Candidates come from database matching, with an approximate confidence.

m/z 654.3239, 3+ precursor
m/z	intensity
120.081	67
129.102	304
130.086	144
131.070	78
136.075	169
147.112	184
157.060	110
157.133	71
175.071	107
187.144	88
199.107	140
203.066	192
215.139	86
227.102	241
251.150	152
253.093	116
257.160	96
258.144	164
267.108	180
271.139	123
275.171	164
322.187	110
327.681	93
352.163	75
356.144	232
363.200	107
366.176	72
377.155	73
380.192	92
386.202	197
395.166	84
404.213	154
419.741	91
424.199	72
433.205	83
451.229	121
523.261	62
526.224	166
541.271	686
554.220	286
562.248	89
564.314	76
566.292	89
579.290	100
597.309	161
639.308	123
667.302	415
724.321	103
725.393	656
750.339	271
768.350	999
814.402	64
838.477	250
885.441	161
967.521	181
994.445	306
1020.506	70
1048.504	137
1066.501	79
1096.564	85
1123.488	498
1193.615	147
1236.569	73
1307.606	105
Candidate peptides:
1. SDVDHLTPEELAIHEQK, 99%
Modifications: none
Theoretical neutral mass: 1959.9538 Da
Cleavages seen: 13 of 16
Precursor neutral mass: 1959.950 Da
Stretches of unproven order: S1-D2, V3-H5
Fragment matches: 768.350 -> b7+, 541.271 -> y4+, 725.393 -> y6+, 1123.488 -> b10+, 667.302 -> b6+, 994.445 -> b9+, 129.102 -> y1-H2O+, 554.220 -> b5+, 750.339 -> b7-H2O+, 838.477 -> y7+, 227.102 -> int(PE), 356.144 -> int(PEE), 386.202 -> y3-H2O+, 203.066 -> b2+, 147.112 -> y1+, 967.521 -> y8+, 267.108 -> int(HE), 526.224 -> a5+, 275.171 -> y2+, 258.144 -> y2-NH3+, 597.309 -> y10++, 404.213 -> y3+, 251.150 -> int(HL), 1193.615 -> y10+, 130.086 -> y1-NH3+, 199.107 -> int(TP), 639.308 -> a6+, 271.139 -> y4++, 451.229 -> int(AIHE), 253.093 -> int(DH), 322.187 -> int(AIH), 175.071 -> a2+, 363.200 -> y6++, 1307.606 -> b12+, 257.160 -> y2-H2O+, 327.681 -> y5++, 380.192 -> int(IHE), 419.741 -> y7++, 562.248 -> b10++, 187.144 -> int(LT-CO), 215.139 -> int(LT), 1096.564 -> y9+, 395.166 -> int(HEQ), 433.205 -> b8++, 352.163 -> int(VDH), 1236.569 -> b11+, 377.155 -> int(HEQ-H2O), 424.199 -> b8-H2O++, 366.176 -> int(DHL), 523.261 -> y4-H2O+

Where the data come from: The sample originates from Marchantia polymorpha. Proteins were proteolysed with trypsin. Which instrument and fragmentation? Orbitrap Exploris 480 and HCD.